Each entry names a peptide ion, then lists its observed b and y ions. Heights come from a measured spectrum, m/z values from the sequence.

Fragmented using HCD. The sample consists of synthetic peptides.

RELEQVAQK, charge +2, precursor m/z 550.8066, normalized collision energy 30
147.113	40	y1
275.171	20	y2
328.672	14	b5²⁺
346.208	25	y3
378.206	23	b6²⁺
399.235	4	b3
413.725	14	b7²⁺
445.277	6	y4
472.756	3	y8²⁺
528.278	19	b4
573.336	5	y5
656.336	49	b5
702.378	1	y6
755.405	66	b6
826.442	100	b7
944.505	3	y8
954.500	59	b8

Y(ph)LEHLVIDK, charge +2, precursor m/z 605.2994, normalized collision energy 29
147.113	71	y1
262.140	87	y2
357.121	18	b2
362.721	5	y6²⁺
375.224	46	y3
427.243	16	y7²⁺
474.292	24	y4
483.785	22	y8²⁺
587.376	22	y5
623.223	39	b4
724.435	43	y6
736.307	49	b5
835.375	100	b6
853.478	46	y7
948.459	68	b7
1063.486	76	b8

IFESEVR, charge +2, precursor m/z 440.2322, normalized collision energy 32
175.119	12	y1
261.160	11	b2
274.187	26	y2
383.690	1	y6²⁺
403.230	2	y3
490.262	38	y4
619.305	100	y5
766.373	73	y6

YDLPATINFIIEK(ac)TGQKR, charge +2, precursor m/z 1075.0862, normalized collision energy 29
175.119	20	y1
279.098	30	b2
392.182	10	b3
488.294	17	y4
589.342	10	y5
661.319	8	b6
759.447	27	y6
774.403	7	b7
795.454	17	y13²⁺
879.499	100	y15²⁺
888.490	32	y7
936.041	31	y16²⁺
1001.574	46	y8
1114.658	32	y9
1261.726	23	y10
1375.769	58	y11
1488.853	19	y12
1757.991	6	y15

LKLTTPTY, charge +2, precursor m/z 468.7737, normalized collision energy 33
182.081	100	y1
242.186	6	b2
279.186	1	b5²⁺
283.129	21	y2
327.713	7	b6²⁺
380.182	29	y3
456.318	20	b4
481.229	7	y4
557.366	40	b5
654.419	4	b6
755.466	6	b7

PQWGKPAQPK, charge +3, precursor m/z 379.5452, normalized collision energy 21
147.113	4	y1
226.119	36	b2
244.166	15	y2
270.661	89	y5²⁺
299.161	18	b5²⁺
334.708	2	y6²⁺
347.687	5	b6²⁺
363.219	3	y7²⁺
383.206	2	b7²⁺
412.198	11	b3
443.261	11	y4
447.235	5	b8²⁺
456.259	51	y8²⁺
469.219	38	b4
495.761	2	b9²⁺
520.288	20	y9²⁺
540.314	100	y5
597.314	12	b5
725.430	4	y7

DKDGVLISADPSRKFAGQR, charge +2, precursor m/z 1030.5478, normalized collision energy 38
175.119	18	y1
244.129	9	b2
303.178	2	y2
359.156	9	b3
360.199	4	y3
416.178	5	b4
431.236	4	y4
523.796	100	y9²⁺
578.305	6	y5
581.310	2	y10²⁺
628.330	9	b6
660.344	2	y12²⁺
706.399	8	y6
716.886	1	y13²⁺
741.414	4	b7
773.428	3	y14²⁺
828.446	2	b8
851.473	37	y16²⁺
899.483	3	b9
908.987	3	y17²⁺
973.034	12	y18²⁺
1014.510	7	b10
1046.585	30	y9
1319.682	1	y12

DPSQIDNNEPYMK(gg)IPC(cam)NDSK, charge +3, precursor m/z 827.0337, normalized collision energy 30
147.113	2	y1
213.087	6	b2
234.145	7	y2
300.119	6	b3
349.172	2	y3
360.653	3	y6²⁺
428.178	11	b4
463.215	4	y4
538.264	2	y8²⁺
541.262	9	b5
603.784	4	y9²⁺
623.245	5	y5
656.289	3	b6
720.298	100	y6
733.842	12	y11²⁺
770.332	3	b7
798.363	1	y12²⁺
833.382	20	y7
884.374	4	b8
912.406	1	y14²⁺
969.920	2	y15²⁺
1013.417	10	b9
1026.462	2	y16²⁺
1075.520	7	y8
1206.561	5	y9
1369.624	1	y10
1404.574	1	b12
1466.677	5	y11

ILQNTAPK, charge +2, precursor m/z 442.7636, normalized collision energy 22
147.113	2	y1
227.175	53	b2
244.166	15	y2
315.203	3	y3
329.680	9	y6²⁺
355.234	6	b3
386.222	18	y7²⁺
416.250	3	y4
530.293	16	y5
658.352	100	y6
771.436	25	y7

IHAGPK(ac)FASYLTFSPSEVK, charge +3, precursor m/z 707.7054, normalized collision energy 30
147.113	7	y1
246.181	9	y2
251.150	17	b2
280.158	2	y5²⁺
322.187	7	b3
323.687	19	b6²⁺
375.224	2	y3
379.209	3	b4
397.221	21	b7²⁺
432.740	11	b8²⁺
447.732	1	y8²⁺
462.256	6	y4
476.262	13	b5
557.788	8	b10²⁺
559.309	50	y5
614.330	6	b11²⁺
629.322	1	y11²⁺
646.341	75	y6
664.854	5	b12²⁺
793.409	80	y7
864.473	17	b8
894.457	100	y8
951.505	23	b9
1007.541	34	y9
1114.568	29	b10
1170.604	9	y10
1227.652	8	b11
1257.636	11	y11
1328.673	3	y12

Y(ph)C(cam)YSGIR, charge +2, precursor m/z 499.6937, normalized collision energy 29
175.119	10	y1
288.203	2	y2
345.224	18	y3
378.179	10	y6²⁺
404.068	18	b2
432.257	50	y4
567.131	3	b3
595.320	100	y5
755.350	17	y6

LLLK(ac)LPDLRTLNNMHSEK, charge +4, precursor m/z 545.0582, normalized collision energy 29
147.113	4	y1
227.175	32	b2
276.155	1	y2
340.259	3	b3
363.187	6	y3
448.235	37	y11³⁺
500.246	7	y4
510.365	7	b4
518.928	21	y13³⁺
556.623	11	y14³⁺
613.324	6	y15³⁺
623.449	3	b5
631.287	1	y5
651.019	16	y16³⁺
671.848	43	y11²⁺
688.714	4	y17³⁺
729.362	7	y12²⁺
777.888	100	y13²⁺
834.430	55	y14²⁺
919.483	14	y15²⁺

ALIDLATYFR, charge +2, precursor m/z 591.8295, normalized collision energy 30
175.119	4	y1
185.128	48	b2
298.213	8	b3
322.187	4	y2
413.239	23	b4
485.251	10	y3
499.769	2	y8²⁺
526.324	3	b5
586.298	36	y4
597.361	1	b6
657.336	66	y5
770.420	42	y6
885.446	100	y7
998.531	57	y8

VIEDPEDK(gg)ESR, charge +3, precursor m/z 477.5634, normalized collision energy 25
175.119	2	y1
213.160	18	b2
262.151	5	y2
317.169	1	y4²⁺
342.202	2	b3
374.683	2	y5²⁺
391.194	6	y3
457.229	5	b4
487.731	100	y7²⁺
545.244	16	y8²⁺
609.765	27	y9²⁺
633.331	6	y4
666.307	18	y10²⁺
748.358	8	y5
877.401	4	y6
974.454	11	y7
1089.481	3	y8